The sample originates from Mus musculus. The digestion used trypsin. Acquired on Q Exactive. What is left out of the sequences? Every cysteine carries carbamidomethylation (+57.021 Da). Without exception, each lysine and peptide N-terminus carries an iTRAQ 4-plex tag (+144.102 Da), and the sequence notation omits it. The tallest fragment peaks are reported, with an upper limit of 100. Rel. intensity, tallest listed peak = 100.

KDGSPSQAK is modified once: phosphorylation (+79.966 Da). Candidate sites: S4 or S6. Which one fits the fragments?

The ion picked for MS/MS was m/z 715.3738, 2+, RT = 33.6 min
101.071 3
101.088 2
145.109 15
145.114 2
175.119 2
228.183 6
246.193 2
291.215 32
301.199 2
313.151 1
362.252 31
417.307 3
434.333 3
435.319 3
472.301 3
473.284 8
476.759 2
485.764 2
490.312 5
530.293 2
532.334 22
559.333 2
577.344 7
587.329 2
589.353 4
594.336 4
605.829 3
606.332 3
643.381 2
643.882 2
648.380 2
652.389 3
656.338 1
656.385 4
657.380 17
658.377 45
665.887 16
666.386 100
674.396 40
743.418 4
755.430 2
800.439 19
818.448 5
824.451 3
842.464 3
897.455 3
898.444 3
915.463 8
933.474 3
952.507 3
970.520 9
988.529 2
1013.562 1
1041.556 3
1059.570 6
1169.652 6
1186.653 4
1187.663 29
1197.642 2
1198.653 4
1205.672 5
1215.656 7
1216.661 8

For y4 at 577.344 and y5 at 674.396, S4 gives a match and placement on S6 gives none. KDGS(+79.97)PSQAK, with S4 as the site.

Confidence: 99%
Assigned peaks:
666.39 precursor-H3PO4++
658.38 b4-H3PO4
674.40 y5
291.22 y1
362.25 y2
532.33 b2
800.44 y7-H3PO4
145.11 tag ion
970.52 b7-H3PO4
473.28 y3-NH3
915.46 y8-H3PO4
577.34 y4
490.31 y3
743.42 y6-H3PO4
656.39 y5-H2O
589.35 b3
417.31 b1
842.46 b6-H3PO4
1041.56 b8-H3PO4
472.30 y3-H2O
101.07 imm(Q)
559.33 y4-H2O
755.43 b5-H3PO4
485.76 b7-H3PO4++
313.15 int PSQ